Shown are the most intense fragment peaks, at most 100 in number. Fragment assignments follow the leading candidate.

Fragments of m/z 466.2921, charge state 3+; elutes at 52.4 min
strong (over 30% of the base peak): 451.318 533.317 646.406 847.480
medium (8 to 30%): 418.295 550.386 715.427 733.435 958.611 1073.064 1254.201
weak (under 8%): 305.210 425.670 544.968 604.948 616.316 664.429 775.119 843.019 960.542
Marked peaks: 451.318 -> y1+, 646.406 -> b3+, 847.480 -> b5+, 550.386 -> y2+, 715.427 -> b4-H2O+, 733.435 -> b4+, 418.295 -> b1+, 664.429 -> y3+, 305.210 -> tag ion
Shortlist:
1) (tmtpro)-LDISNVK(tmtpro) | 0.55
2) (tmtpro)-IDISNVK(tmtpro) | 0.40
Measured neutral mass: 1395.854 Da

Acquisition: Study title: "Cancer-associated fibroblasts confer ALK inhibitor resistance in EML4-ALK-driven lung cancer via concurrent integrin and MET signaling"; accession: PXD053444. Taxonomy: Homo sapiens. The sample: run type: fraction series; extract: whole proteome (no phospho-enrichment); tmt channels: vehicle (DMSO) or ALK inhibitor (AL1), monoculture or coculture with fibroblasts, 4 replicates each; fraction: 19. Enzyme: trypsin. The data come from Q Exactive.